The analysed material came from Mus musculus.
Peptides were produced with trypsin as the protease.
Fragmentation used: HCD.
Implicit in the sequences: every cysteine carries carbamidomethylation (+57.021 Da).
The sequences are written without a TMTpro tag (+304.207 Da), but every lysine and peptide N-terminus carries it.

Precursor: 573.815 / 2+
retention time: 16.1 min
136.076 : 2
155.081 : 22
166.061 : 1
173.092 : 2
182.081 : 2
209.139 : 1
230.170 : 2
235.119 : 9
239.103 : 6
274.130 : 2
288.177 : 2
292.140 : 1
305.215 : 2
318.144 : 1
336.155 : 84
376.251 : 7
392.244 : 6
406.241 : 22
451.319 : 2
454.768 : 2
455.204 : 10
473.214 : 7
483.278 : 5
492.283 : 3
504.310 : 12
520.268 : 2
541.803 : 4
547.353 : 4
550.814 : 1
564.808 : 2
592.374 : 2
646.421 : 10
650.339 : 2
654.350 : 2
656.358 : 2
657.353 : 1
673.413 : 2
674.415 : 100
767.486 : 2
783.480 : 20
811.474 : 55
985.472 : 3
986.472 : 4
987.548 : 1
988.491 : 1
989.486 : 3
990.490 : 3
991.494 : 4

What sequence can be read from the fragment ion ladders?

The neutral mass calculated from the precursor m/z 573.815 and charge 2+ is 1145.615 Da.

y series from the C-terminal end, starting value H2O + H+ (19.018):
y1 182.081: +163.063 = Y
y2 239.103: +57.022 = G
y3 336.155: +97.052 = P
y4 473.214: +137.059 = H
MH+ minus the last y ion: 673.41 = a gap (residues unknown)

Take a proton (1.007) as the start and read the b series from the N-terminus:
b1 376.251: +375.244 = A with the terminal +304.21
b2 504.310: +128.059 = Q
b4 674.415: +170.105 = possibly A + V, or G + L/I (order not shown)
b5 811.474: +137.059 = H
Delta mass, final b ion to full peptide (MH+ minus water): 317.14 = possibly M + W (order not shown)

Reading, N- to C-terminus: AQ<170.105>HPGY (unresolved stretches are given as masses).

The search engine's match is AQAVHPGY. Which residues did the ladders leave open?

170.105 Da is AV, whose residues add up to 170.106.
Its calculated mass is 1145.615 Da, and the precursor gives 1145.615.

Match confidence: 99%
Labelled peaks: y1 +Y (182.081), y2 +G (239.103), y3 +P (336.155), y4 +H (473.214), b1 +A (376.251), b2 +Q (504.310), b4 +AV (674.415), b5 +H (811.474), b5^2 (406.241), b6^2 +P (454.768), b7^2 +G (483.278), y3-H2O (318.144), y4-H2O (455.204), a3 (547.353), a4 (646.421), a5 (783.480), p-H2O^2 (564.808), int(PG) (155.081), int(HP) (235.119), int(HPG) (292.140), Imm-Y (136.076), tag ion (305.215)